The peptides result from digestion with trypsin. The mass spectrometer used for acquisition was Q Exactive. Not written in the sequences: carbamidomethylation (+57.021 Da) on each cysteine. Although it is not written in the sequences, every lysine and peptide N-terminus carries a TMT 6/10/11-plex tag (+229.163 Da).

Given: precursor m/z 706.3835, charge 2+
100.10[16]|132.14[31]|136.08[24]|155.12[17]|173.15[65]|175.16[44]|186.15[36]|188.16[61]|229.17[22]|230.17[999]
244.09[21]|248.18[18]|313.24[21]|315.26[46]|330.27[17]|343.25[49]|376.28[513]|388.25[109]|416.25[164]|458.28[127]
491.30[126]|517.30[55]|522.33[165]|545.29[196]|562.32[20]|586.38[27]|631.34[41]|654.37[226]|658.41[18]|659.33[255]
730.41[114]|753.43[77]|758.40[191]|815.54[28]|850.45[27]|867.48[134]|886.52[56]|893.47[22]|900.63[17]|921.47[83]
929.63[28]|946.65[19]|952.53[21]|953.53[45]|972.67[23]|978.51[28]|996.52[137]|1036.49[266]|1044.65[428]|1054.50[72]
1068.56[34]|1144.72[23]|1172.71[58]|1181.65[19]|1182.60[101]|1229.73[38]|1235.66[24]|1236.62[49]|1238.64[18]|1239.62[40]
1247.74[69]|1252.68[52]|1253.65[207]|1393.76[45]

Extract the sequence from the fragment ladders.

Precursor neutral mass is 1410.752 Da (m/z 706.3835, charge state 2+).

y fragments, read from the C-terminus, starting with one water and one proton (19.018):
y1 376.28: +357.26 = K(+229.16)
y2 491.30: +115.02 = D
y3 654.37: +163.07 = Y
y4 753.43: +99.06 = V
y5 867.48: +114.05 = N
y6 996.52: +129.04 = E
From: last y ion; to: whole peptide (MH+); difference: 415.24 = W with the terminal +229.16

b ions, from the N-terminus, starting at a proton (1.007):
b1 416.25: +415.24 = W with the terminal +229.16
b2 545.29: +129.04 = E
b3 659.33: +114.04 = N
b4 758.40: +99.07 = V
b5 921.47: +163.07 = Y
b6 1036.49: +115.02 = D
Between the last b ion and the whole peptide (MH+ - H2O): 357.26 = K(+229.16)

Match: WENVYDK, calculated mass 1410.755 Da.

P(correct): 99%
Assignments:
whole tag: 230.17
y1: 376.28
b6: 1036.49
b3: 659.33
y3: 654.37
b2: 545.29
b4: 758.40
b1: 416.25
y6: 996.52
y5: 867.48
y2: 491.30
a4: 730.41
a1: 388.25
b5: 921.47
y4: 753.43
a2: 517.30
a3: 631.34
y6-H2O: 978.51
y5-NH3: 850.45
Y immonium: 136.08
a5: 893.47
internal EN: 244.09